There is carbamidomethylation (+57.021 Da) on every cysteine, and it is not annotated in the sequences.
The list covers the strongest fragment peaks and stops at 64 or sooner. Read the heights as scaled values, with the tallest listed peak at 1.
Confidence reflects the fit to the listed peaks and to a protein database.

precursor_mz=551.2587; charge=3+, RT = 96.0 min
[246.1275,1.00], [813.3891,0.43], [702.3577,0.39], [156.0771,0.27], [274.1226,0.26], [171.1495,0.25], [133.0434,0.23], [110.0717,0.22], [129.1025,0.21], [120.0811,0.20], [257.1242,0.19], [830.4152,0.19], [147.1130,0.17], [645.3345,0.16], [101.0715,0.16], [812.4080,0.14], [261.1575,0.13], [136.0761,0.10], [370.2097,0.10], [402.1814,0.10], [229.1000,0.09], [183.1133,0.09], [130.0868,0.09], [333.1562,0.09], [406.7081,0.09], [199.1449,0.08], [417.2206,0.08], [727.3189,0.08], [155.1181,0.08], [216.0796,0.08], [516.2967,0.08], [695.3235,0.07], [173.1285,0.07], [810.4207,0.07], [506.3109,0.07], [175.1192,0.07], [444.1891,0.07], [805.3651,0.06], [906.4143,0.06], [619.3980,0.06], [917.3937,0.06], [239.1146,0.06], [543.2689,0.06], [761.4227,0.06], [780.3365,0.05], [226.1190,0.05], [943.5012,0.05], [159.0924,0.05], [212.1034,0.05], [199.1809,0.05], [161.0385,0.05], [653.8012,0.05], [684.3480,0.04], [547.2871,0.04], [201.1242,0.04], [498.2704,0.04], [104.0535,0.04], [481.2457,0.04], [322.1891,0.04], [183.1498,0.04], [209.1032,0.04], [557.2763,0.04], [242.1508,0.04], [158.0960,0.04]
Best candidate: VVM(ox)EFLHECMVNK (prob. 99%)
Monoisotopic mass: 1650.7568 Da
Explained intensity: 26%
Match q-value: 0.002
Observed mass: 1650.754 Da
Assignments:
y1+: 147.11
y2+: 261.16
y6+: 780.34
y7+: 917.39
y10++: 653.80
y11++: 727.32
b2+: 199.14
y1-H2O+: 129.10
y1-NH3+: 130.09
y11-CH4SO++: 695.32
a2+: 171.15
immonium M: 104.05
immonium H: 110.07
immonium F: 120.08
immonium C(cam): 133.04

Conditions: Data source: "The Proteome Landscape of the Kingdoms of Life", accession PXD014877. Recorded for this sample: organism: Gallus gallus; fraction: high-pH fraction 7. The digestion used trypsin. Instrument used: Q Exactive. Fragmentation used: HCD.